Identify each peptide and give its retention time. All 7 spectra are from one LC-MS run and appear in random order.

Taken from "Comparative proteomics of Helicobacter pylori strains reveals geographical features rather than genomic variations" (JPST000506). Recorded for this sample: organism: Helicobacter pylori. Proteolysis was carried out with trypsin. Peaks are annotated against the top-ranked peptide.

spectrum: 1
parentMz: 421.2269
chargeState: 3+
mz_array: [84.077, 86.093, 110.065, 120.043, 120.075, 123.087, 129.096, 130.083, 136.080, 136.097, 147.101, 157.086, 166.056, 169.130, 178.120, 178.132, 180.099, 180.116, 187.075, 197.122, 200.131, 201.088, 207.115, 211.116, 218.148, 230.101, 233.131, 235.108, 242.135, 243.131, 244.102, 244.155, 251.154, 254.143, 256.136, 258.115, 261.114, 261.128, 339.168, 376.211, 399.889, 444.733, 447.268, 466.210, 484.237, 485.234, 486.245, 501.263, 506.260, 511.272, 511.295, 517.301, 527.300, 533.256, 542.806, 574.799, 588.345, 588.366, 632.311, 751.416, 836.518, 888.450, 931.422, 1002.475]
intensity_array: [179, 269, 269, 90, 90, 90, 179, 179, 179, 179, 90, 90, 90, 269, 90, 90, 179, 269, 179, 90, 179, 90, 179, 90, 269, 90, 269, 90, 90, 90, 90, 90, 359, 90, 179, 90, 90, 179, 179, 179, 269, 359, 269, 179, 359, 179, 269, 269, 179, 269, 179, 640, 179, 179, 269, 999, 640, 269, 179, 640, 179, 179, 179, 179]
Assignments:
* 218.148 = y2 +AK
* 517.301 = y5 +GEL
* 588.345 = y6 +A
* 888.450 = y8 +HY
* 444.733 = y8^2
* 574.799 = y10^2 +M(+15.99)L
* 261.128 = b2 +LM(+15.99)
* 511.272 = b4 +LH
* 256.136 = b4^2
* 931.422 = b8
* 233.131 = a2
First choice: LM(+15.99)LHYAGELAK (99%)
Elution time: 37.9 minutes

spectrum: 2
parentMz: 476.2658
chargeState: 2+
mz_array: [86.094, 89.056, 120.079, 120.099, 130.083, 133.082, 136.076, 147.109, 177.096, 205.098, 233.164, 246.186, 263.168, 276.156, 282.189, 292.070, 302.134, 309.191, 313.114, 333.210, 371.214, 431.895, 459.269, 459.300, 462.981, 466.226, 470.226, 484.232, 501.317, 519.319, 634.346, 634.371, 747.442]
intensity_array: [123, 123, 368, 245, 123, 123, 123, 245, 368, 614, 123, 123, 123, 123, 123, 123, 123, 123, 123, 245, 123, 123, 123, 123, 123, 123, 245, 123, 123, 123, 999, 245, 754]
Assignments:
* 246.186 = y2 +VK
* 333.210 = y3 +S
* 519.319 = y5 +SV
* 634.346 = y6 +D
* 747.442 = y7 +L
* 205.098 = b2 +GF
* 501.317 = y5-18
* 86.094 = imm(L/I)
* 120.079 = imm(F)
First choice: GFLDSVSVK (99%)
Elution time: 46.5 minutes

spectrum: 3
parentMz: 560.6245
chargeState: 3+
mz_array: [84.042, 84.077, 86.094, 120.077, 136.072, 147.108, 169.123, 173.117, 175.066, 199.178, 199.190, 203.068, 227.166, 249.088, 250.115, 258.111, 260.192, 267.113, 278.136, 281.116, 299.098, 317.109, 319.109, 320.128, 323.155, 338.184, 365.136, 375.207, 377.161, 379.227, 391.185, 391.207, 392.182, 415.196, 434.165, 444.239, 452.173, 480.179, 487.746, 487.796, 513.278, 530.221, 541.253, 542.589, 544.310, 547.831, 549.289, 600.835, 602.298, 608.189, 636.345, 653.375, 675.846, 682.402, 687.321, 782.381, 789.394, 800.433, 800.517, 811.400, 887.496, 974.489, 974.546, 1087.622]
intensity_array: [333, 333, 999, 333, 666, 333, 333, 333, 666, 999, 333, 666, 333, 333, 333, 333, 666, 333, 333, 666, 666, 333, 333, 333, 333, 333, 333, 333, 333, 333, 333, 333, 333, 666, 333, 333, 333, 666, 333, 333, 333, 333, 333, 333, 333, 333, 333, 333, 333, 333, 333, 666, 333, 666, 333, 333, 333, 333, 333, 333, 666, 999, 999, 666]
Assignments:
* 260.192 = y2 +LK
* 653.375 = y5 +QQH
* 800.433 = y6 +F
* 444.239 = y7^2 +S
* 974.489 = y8 +S
* 600.835 = y10^2 +LL
* 203.068 = b2 +DS
* 317.109 = b3 +N
* 480.179 = b4 +Y
* 636.345 = y5-17
* 299.098 = b3-18
* 452.173 = a4
* 541.253 = int(FQQH)
* 86.094 = imm(L/I)
First choice: DSNYLLSSFQQHLK (99%)
Elution time: 55.7 minutes

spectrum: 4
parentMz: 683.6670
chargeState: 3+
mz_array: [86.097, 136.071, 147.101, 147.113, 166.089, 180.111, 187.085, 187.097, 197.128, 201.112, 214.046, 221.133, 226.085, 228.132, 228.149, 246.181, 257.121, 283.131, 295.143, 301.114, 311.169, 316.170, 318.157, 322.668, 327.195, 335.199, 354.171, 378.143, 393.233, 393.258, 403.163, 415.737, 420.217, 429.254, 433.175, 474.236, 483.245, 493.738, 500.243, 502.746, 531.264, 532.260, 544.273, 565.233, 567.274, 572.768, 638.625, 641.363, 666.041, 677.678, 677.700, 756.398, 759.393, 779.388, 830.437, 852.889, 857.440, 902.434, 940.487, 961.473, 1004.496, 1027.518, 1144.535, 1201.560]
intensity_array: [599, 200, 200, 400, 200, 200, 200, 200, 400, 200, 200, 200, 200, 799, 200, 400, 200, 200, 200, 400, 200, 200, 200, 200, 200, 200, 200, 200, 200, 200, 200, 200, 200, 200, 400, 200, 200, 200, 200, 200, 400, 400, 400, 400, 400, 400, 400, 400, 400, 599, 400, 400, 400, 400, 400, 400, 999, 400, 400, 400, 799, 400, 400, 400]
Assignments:
* 147.113 = y1 +K
* 246.181 = y2 +V
* 197.128 = y3^2 +F
* 641.363 = y5 +TF
* 756.398 = y6 +D
* 857.440 = y7 +T
* 1004.496 = y8 +M(+15.99)
* 502.746 = y8^2
* 228.132 = b2 +VQ
* 474.236 = b4 +VM(+15.99)
* 531.264 = b5 +G
* 420.217 = y7-18^2
* 493.738 = y8-18^2
* 1144.535 = y10-18
* 572.768 = y10-18^2
* 1201.560 = y11-18
* 852.889 = y16-18^2
* 902.434 = y17-18^2
* 295.143 = int(FF)
* 301.114 = int(DAGG)
* 433.175 = int(M(+15.99)GID)
* 86.097 = imm(L/I)
First choice: VQVM(+15.99)GIDAGGTM(+15.99)TDTFFVK (99%)
Elution time: 52.0 minutes

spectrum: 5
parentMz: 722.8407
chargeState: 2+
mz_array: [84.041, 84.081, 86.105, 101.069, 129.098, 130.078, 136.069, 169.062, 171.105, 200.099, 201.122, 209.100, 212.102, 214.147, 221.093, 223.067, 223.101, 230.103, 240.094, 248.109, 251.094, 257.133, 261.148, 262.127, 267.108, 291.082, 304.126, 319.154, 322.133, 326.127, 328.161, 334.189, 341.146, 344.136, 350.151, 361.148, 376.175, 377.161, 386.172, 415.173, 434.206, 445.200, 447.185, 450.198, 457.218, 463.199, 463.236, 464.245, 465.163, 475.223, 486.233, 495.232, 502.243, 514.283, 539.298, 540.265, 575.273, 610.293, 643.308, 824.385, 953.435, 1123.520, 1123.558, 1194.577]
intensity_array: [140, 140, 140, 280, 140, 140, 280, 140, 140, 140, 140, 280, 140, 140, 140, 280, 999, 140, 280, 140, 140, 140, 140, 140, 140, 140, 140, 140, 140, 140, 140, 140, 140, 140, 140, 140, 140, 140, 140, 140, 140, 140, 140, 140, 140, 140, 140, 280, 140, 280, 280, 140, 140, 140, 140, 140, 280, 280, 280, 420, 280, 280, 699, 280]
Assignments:
* 376.175 = y3 +DNK
* 610.293 = y5 +FS
* 824.385 = y7 +DV
* 953.435 = y8 +E
* 1123.520 = y10 +GL
* 1194.577 = y11 +A
* 445.200 = y4-18
* 304.126 = b3-18
* 361.148 = b4-18
* 84.081 = imm(K-17)
First choice: SYAGLEDVFSDNK (99%)
Elution time: 51.6 minutes

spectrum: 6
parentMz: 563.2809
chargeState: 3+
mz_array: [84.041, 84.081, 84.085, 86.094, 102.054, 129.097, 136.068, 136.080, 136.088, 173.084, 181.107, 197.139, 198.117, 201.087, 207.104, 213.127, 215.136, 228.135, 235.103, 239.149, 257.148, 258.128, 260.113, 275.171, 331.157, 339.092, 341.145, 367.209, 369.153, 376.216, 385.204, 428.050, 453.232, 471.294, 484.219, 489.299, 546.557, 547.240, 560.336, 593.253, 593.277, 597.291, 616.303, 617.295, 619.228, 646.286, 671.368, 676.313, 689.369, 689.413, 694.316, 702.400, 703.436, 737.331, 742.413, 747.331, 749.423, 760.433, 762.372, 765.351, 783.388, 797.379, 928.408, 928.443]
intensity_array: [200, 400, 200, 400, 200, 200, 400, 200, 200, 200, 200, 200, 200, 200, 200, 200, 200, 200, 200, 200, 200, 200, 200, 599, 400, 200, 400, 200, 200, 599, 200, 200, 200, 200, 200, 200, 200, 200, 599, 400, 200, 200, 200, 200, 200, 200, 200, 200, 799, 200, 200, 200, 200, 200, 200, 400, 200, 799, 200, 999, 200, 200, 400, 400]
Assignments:
* 275.171 = y2 +QK
* 376.216 = y3 +T
* 489.299 = y4 +L
* 560.336 = y5 +A
* 760.433 = y7 +AE
* 331.157 = b3 +KSD
* 593.253 = b5 +FD
* 694.316 = b6 +T
* 765.351 = b7 +A
* 928.408 = b8 +Y
* 471.294 = y4-18
* 671.368 = y6-18
* 742.413 = y7-18
* 453.232 = y8-18^2
* 597.291 = y11-17^2
* 747.331 = b7-18
* 385.204 = int(AEAL)
* 84.081 = imm(K-17)
* 86.094 = imm(L/I)
* 102.054 = imm(E)
First choice: KSDFDTAYAEALTQK (99%)
Elution time: 44.3 minutes

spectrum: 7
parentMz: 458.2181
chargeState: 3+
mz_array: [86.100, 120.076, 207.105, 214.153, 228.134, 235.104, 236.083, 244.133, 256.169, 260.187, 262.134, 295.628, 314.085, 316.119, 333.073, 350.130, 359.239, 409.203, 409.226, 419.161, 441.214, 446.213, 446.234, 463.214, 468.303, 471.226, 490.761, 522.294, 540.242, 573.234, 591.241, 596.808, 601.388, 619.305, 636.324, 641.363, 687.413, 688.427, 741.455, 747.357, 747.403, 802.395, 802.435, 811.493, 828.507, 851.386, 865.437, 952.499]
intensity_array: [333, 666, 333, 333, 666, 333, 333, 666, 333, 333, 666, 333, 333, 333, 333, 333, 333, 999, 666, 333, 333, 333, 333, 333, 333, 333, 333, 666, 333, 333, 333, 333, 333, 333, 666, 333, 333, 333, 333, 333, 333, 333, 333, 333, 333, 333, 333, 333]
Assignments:
* 262.134 = y2 +DK
* 409.203 = y3 +F
* 522.294 = y4 +L
* 636.324 = y5 +N
* 865.437 = y7 +TQ
* 235.104 = b2 +FS
* 350.130 = b3 +D
* 619.305 = y5-17
* 747.357 = y6-17
* 591.241 = b6-18
* 120.076 = imm(F)
First choice: FSDASTQNLFDK (99%)
Elution time: 42.2 minutes